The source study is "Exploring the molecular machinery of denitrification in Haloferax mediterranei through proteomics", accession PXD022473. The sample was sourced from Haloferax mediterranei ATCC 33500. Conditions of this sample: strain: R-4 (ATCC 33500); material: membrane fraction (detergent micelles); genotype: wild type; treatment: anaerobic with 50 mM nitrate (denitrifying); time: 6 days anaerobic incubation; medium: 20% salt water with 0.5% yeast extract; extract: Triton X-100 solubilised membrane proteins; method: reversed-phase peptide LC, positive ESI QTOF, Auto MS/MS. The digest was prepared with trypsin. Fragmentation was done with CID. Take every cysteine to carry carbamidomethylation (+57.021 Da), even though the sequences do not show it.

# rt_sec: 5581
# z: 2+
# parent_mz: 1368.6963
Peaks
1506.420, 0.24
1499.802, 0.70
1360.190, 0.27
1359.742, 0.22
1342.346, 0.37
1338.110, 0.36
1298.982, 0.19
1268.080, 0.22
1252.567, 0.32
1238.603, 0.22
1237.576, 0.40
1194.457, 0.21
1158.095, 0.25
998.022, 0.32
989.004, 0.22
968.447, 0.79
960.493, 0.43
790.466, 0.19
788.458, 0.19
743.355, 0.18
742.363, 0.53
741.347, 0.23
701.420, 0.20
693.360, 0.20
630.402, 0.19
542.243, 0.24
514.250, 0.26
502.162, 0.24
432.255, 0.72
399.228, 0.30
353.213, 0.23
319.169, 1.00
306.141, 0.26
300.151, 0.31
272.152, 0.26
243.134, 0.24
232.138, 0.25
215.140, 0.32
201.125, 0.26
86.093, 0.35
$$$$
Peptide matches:
* IEGVLDDPEPTAPVTELGDSAVVLSGR (prob. 99%)
Mods: none
Formula: C118H194N30O44
Calculated monoisotopic mass: 2735.3865 Da
Mass error: -3.1 ppm
Intensity explained: 63%
Backbone bonds with an ion: 13 of 26
Protein: Mechanosensitive ion channel family protein (BM92_12150, M0IVM7)
Location: 210-236
Organism: Haloferax mediterranei
Measured neutral mass: 2735.378 Da
Peaks accounted for: y2 at 232.138, y3 at 319.169, y4 at 432.255, y6 at 630.402, y7 at 701.420, y8 at 788.458, y10 at 960.493, y15 at 1499.802, y20^2 at 998.022, b2 at 243.134, b3 at 300.151, b4 at 399.228, b7 at 742.363, b9 at 968.447, b12 at 1237.576, y14-NH3^2 at 693.360, y20-H2O^2 at 989.004, y25-H2O^2 at 1238.603, a2 at 215.140, parent-NH3^2 at 1360.190, Imm-L/I at 86.093